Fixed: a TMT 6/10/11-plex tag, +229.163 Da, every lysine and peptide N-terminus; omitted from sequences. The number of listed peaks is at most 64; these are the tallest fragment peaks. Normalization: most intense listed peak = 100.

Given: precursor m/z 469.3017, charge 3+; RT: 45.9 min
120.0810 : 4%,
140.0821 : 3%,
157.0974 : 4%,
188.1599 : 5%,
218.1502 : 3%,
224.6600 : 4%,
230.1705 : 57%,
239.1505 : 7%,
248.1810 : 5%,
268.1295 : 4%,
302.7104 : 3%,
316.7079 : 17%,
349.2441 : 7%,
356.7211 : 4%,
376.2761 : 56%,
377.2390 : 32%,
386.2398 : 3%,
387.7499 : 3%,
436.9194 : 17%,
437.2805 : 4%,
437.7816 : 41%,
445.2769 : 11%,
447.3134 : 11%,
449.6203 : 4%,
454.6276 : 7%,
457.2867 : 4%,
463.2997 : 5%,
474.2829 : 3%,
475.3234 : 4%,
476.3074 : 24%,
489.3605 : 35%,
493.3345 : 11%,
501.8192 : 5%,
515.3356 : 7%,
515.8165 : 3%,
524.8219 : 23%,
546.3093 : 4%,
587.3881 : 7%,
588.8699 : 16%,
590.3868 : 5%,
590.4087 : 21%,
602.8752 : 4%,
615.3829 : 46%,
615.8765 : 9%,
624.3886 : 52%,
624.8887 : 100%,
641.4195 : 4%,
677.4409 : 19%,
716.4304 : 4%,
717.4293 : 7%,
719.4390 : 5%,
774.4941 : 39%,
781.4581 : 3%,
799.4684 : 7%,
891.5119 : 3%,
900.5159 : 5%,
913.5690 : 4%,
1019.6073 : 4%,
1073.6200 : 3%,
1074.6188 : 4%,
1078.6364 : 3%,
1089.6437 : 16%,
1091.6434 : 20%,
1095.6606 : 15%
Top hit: FVRPSTLK
Estimated confidence: near certain
Monoisotopic mass: 1404.8859 Da | Precursor mass error: -1.8 ppm | Explained intensity: 46%
Fragment matches:
* 120.0810 = immonium F
* 230.1705 = tag ion
* 316.7079 = b3^2
* 349.2441 = a1
* 356.7211 = b4-NH3^2
* 376.2761 = y1
* 377.2390 = b1
* 387.7499 = y5^2
* 457.2867 = y6-NH3^2
* 463.2997 = precursor-H2O^3
* 476.3074 = b2
* 489.3605 = y2
* 515.3356 = y7^2
* 515.8165 = b7^2
* 590.4087 = y3
* 615.3829 = b3-NH3
* 677.4409 = y4
* 774.4941 = y5
* 799.4684 = b5-NH3
* 900.5159 = b6-NH3
* 913.5690 = y6-NH3

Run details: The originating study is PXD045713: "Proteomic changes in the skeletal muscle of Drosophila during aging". Sample source (organism): Drosophila melanogaster. Conditions of this sample: run type: fraction series; strain: w1118; material: thorax (skeletal muscle), male; mixed conditions: age 1 week and 8 weeks; fraction: 15. Protease for the digest: trypsin. The instrument was Orbitrap Fusion, and the fragmentation method was HCD.